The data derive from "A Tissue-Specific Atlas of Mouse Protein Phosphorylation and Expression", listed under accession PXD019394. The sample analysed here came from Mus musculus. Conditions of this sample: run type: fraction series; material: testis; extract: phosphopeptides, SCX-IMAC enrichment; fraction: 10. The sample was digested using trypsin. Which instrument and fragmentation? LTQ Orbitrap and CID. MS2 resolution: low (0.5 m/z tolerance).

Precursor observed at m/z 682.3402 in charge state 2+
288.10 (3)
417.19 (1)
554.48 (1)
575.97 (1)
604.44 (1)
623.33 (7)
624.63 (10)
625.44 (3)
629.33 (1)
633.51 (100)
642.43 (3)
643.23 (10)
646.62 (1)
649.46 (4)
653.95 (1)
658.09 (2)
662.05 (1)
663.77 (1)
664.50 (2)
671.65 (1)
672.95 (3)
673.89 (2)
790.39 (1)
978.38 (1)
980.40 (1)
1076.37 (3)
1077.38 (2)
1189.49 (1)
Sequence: RINGLS[+79.9663]PEEIR (confidence 0.99)
PTMs: phosphorylation on S6; Formula: C54H95N18O21P; Intensity explained: 72%; Cleavages seen: 3 of 10; Source protein: Katanin p60 ATPase-containing subunit A-like 1 (Katnal1, Q8K0T4); Taxon: Mus musculus; Residues whose order the peaks leave open: R1-S6, P7-E8, I10-R11
Labelled peaks: 288.10 y2+; 417.19 y3+; 623.33 b6-H3PO4+; 633.51 precursor-H3PO4++; 643.23 y5+; 978.38 b9-H3PO4+